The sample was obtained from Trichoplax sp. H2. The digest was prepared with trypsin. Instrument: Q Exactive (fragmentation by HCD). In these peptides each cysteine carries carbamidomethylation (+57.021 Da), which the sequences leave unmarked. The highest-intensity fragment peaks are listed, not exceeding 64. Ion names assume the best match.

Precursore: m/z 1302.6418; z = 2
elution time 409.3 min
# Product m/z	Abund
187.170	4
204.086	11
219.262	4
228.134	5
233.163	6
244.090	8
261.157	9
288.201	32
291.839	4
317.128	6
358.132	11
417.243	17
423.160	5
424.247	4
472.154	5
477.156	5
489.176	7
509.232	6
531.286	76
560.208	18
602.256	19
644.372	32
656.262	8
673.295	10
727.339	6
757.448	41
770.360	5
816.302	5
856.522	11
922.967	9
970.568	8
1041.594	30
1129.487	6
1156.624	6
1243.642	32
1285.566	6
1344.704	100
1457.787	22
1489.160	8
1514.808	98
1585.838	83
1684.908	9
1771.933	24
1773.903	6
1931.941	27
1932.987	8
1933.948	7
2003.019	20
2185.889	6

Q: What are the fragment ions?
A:
288.201 y2
417.243 y3
531.286 y4
644.372 y5
757.448 y6
856.522 y7
970.568 y8
1041.594 y9
1156.624 y10
1243.642 y11
1344.704 y12
1457.787 y13
1514.808 y14
1585.838 y15
1684.908 y16
1771.933 y17
1931.941 y18
2003.019 y19
228.134 b2
602.256 b5
673.295 b6
656.262 b6-17
816.302 b7-17
1129.487 b11-18
244.090 internal NE
317.128 internal NMA
358.132 internal NEN
477.156 internal NMAC
489.176 internal NENM

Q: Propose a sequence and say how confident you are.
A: INENMACSVAGITSDANVLINELR
Probability: 99%

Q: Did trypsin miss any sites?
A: Zero.

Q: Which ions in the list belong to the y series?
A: y2, y3, y4, y5, y6, y7, y8, y9, y10, y11, y12, y13, y14, y15, y16, y17, y18 and y19.